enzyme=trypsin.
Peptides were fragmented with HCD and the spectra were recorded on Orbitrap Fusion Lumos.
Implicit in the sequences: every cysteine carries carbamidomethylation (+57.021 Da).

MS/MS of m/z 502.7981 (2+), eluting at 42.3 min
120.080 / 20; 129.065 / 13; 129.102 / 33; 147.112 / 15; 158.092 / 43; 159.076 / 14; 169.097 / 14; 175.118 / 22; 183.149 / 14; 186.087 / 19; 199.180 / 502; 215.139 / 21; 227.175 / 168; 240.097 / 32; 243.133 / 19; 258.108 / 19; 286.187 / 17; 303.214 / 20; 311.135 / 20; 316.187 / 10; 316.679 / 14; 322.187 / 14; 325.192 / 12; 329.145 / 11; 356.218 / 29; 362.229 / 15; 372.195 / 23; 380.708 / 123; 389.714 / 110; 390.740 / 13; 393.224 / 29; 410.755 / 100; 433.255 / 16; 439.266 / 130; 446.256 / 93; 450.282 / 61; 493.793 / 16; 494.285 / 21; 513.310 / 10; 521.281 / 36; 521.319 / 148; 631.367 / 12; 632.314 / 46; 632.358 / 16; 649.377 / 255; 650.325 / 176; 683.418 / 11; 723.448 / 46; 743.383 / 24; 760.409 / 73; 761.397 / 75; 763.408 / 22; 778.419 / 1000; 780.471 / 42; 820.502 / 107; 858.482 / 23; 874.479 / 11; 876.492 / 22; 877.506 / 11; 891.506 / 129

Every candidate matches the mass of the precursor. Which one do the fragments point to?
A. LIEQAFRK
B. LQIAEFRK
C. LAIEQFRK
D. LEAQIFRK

The answer is A. Matched b and y fragment ions: 13 for A, 6 for B, 6 for C and 7 for D.

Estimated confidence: 0.99
Peak labels: {"F immonium": 120.08, "y1-H2O+": 129.10, "y1+": 147.11, "a2+": 199.18, "internal IE-CO": 215.14, "b2+": 227.18, "internal EQ-H2O": 240.10, "internal IE": 243.13, "internal EQ": 258.11, "y2-NH3+": 286.19, "y2+": 303.21, "internal EQA-H2O": 311.14, "y5-NH3++": 316.68, "y5++": 325.19, "internal EQA": 329.15, "b3+": 356.22, "y6-H2O++": 380.71, "y6++": 389.71, "y3-NH3+": 433.26, "y7++": 446.26, "y3+": 450.28, "precursor-H2O++": 493.79, "precursor-NH3++": 494.29, "y4+": 521.32, "y5+": 649.38, "y6-H2O+": 760.41, "y6-NH3+": 761.40, "y6+": 778.42, "b7+": 858.48, "y7-NH3+": 874.48, "y7+": 891.51}